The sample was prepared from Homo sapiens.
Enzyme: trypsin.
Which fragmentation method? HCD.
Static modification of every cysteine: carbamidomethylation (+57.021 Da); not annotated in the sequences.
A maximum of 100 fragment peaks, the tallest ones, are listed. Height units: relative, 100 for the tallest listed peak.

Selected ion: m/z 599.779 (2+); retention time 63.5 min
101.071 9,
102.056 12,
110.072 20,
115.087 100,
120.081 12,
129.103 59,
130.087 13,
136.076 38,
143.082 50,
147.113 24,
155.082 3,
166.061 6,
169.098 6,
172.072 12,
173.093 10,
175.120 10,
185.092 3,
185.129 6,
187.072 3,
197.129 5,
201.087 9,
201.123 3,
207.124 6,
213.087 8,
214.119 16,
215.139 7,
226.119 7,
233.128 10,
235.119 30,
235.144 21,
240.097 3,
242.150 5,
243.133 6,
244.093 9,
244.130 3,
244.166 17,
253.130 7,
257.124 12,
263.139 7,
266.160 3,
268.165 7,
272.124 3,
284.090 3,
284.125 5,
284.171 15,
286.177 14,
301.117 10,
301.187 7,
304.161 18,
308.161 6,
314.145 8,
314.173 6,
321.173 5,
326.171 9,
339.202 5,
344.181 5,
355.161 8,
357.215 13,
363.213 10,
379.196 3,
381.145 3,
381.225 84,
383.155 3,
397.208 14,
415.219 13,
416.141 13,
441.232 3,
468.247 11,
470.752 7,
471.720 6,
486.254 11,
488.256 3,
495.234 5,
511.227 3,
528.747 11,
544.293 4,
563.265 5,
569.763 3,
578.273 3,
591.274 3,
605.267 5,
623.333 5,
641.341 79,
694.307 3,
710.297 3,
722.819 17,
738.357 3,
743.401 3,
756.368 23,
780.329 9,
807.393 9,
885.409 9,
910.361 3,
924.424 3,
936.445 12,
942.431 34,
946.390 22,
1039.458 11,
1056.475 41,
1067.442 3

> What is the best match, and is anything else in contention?
1) [Carbamyl]-VNGEDPYPHK (almost certain, 99%)

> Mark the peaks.
imm(E) at 102.056, imm(H) at 110.072, a1 at 115.087, y1-H2O at 129.103, y1-NH3 at 130.087, imm(Y) at 136.076, b1 at 143.082, y1 at 147.113, internal NG at 172.072, internal DP-CO at 185.092, internal GE at 187.072, internal PH-CO at 207.124, internal DP at 213.087, internal PH at 235.119, b2-NH3 at 240.097, b2 at 257.124, y2-H2O at 266.160, y2 at 284.171, internal NGE at 301.117, b3 at 314.145, y5 2+ at 321.173, y3-H2O at 363.213, y3 at 381.225, internal NGED at 416.141, y8 2+ at 471.720, internal PYPH at 495.234, y9 2+ at 528.747, y4 at 544.293, y5 at 641.341, y6-H2O at 738.357, y6 at 756.368, y7 at 885.409, y8-H2O at 924.424, y8 at 942.431, y9-NH3 at 1039.458, y9 at 1056.475

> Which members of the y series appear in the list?
y1, y2, y3, y4, y5, y6, y7, y8 and y9.

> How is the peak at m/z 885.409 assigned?
The ion at m/z 885.409 is y7, corresponding to the last 7 residues (EDPYPHK), charge 1+.

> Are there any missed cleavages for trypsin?
No site was missed.

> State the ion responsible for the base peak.
The peak at m/z 115.087 belongs to a1, i.e. the first residue (V), charge 1+, minus CO.